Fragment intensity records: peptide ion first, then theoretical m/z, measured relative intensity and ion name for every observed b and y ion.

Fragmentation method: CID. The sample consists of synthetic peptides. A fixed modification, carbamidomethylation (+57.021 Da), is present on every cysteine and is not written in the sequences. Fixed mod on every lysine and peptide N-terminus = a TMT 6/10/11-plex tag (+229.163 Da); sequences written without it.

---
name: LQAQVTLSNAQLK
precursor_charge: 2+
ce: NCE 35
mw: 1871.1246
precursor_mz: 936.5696
m_z: [343.254, 376.276, 471.313, 489.360, 542.350, 601.869, 617.418, 670.409, 688.456, 765.446, 769.477, 802.498, 870.525, 889.530, 983.609, 1002.615, 1070.641, 1103.662, 1184.684, 1202.731, 1255.721, 1330.789, 1383.779, 1401.826, 1496.863, 1529.885]
rel: [33, 56, 60, 34, 36, 5, 22, 100, 29, 1, 66, 26, 42, 66, 21, 30, 16, 64, 10, 26, 12, 12, 11, 16, 8, 9]
label: ["b(1)+", "y(1)+", "b(2)+", "y(2)+", "b(3)+", "y(9)++", "y(3)+", "b(4)+", "y(4)+", "y(12)++", "b(5)+", "y(5)+", "b(6)+", "y(6)+", "b(7)+", "y(7)+", "b(8)+", "y(8)+", "b(9)+", "y(9)+", "b(10)+", "y(10)+", "b(11)+", "y(11)+", "b(12)+", "y(12)+"]

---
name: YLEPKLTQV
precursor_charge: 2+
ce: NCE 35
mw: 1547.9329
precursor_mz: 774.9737
m_z: [393.234, 457.797, 506.318, 545.339, 601.881, 635.360, 652.405, 716.434, 732.413, 817.534, 914.587, 1043.630, 1089.671, 1156.714, 1202.755, 1303.803]
rel: [29, 2, 26, 20, 43, 85, 43, 61, 1, 3, 100, 23, 2, 29, 5, 2]
label: ["b(1)+", "y(6)++", "b(2)+", "b(5)++", "b(6)++", "b(3)+", "b(7)++", "b(8)++", "b(4)+", "y(5)+", "y(6)+", "y(7)+", "b(5)+", "y(8)+", "b(6)+", "b(7)+"]

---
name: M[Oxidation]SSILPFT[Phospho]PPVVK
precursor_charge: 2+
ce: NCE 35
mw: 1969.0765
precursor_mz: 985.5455
m_z: [376.276, 377.206, 475.344, 551.270, 574.413, 664.354, 671.465, 768.518, 777.438, 797.446, 874.491, 949.532, 1021.559, 1096.600, 1193.653, 1306.737, 1495.747, 1594.815]
rel: [8, 2, 3, 2, 2, 7, 2, 100, 24, 2, 1, 3, 2, 4, 11, 3, 1, 2]
label: ["y(1)+", "b(1)+", "y(2)+", "b(3)+", "y(3)+", "b(4)+", "y(4)+", "y(5)+", "b(5)+", "y(12)++", "b(6)+", "y(6)+", "b(7)+", "y(7)+", "y(8)+", "y(9)+", "b(11)+", "b(12)+"]

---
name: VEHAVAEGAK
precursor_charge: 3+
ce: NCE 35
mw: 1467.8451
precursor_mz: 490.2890
m_z: [224.160, 298.174, 329.239, 333.692, 352.711, 376.276, 383.226, 402.245, 418.745, 437.763, 447.313, 458.281, 483.266, 504.334, 506.293, 511.777, 547.296, 570.814, 595.340, 633.377, 666.377, 704.414, 765.446, 803.482, 836.483]
rel: [1, 30, 2, 82, 2, 65, 100, 7, 90, 3, 25, 6, 69, 72, 6, 53, 26, 2, 9, 43, 15, 53, 7, 7, 2]
label: ["y(2)++", "b(3)++", "b(1)+", "b(4)++", "y(5)++", "y(1)+", "b(5)++", "y(6)++", "b(6)++", "y(7)++", "y(2)+", "b(2)+", "b(7)++", "y(3)+", "y(8)++", "b(8)++", "b(9)++", "y(9)++", "b(3)+", "y(4)+", "b(4)+", "y(5)+", "b(5)+", "y(6)+", "b(6)+"]

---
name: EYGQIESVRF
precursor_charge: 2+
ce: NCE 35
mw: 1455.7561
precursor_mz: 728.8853
m_z: [322.187, 359.213, 421.256, 508.288, 522.276, 579.298, 637.330, 646.346, 707.356, 750.414, 820.440, 878.473, 935.495, 949.483, 1036.515, 1098.558, 1135.583]
rel: [2, 12, 3, 19, 10, 4, 14, 94, 100, 4, 11, 2, 8, 24, 7, 16, 5]
label: ["y(2)+", "b(1)+", "y(3)+", "y(4)+", "b(2)+", "b(3)+", "y(5)+", "b(9)++", "b(4)+", "y(6)+", "b(5)+", "y(7)+", "y(8)+", "b(6)+", "b(7)+", "y(9)+", "b(8)+"]